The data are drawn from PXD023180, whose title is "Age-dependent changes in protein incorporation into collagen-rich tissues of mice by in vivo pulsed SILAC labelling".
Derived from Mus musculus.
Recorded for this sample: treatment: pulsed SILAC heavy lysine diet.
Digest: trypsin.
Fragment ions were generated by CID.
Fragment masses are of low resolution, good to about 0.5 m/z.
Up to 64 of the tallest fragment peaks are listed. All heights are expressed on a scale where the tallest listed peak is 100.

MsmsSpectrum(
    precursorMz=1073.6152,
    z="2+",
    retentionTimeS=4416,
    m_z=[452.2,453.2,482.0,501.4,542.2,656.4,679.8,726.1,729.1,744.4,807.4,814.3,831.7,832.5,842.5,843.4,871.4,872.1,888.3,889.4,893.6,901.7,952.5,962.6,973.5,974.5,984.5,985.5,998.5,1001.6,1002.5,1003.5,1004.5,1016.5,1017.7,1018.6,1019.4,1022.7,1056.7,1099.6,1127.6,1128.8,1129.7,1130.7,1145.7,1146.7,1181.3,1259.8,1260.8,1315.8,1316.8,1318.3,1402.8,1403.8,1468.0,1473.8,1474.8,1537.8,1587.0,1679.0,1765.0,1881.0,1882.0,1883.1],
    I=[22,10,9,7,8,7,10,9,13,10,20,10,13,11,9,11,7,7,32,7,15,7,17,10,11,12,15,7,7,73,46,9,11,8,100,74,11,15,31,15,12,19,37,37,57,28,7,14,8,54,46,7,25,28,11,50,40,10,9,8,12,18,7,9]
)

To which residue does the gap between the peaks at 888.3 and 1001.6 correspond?
The difference is 113.3, which corresponds to leucine or isoleucine (L/I), residue mass 113.1.

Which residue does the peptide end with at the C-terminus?
Lysine (K).

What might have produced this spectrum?
1. MISDLIASGIQPLQNLSVLK[+6.0201] (99%)

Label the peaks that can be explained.
452.2 [y4], 542.2 [b5-H2O], 656.4 [b6-NH3], 744.4 [b7], 807.4 [y7], 871.4 [b9-NH3], 888.3 [b9], 889.4 [b9 isotope], 973.5 [a10], 1001.6 [b10], 1002.5 [b10 isotope], 1017.7 [y9], 1018.6 [y9 isotope], 1127.6 [y10-H2O], 1129.7 [b11], 1145.7 [y10], 1146.7 [y10 isotope], 1315.8 [y12], 1316.8 [y12 isotope], 1402.8 [y13], 1468.0 [b14], 1473.8 [y14], 1474.8 [y14 isotope], 1587.0 [y15], 1881.0 [b18], 1882.0 [b18 isotope]

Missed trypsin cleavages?
It has none.

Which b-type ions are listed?
b7, b9, b10, b11, b14 and b18.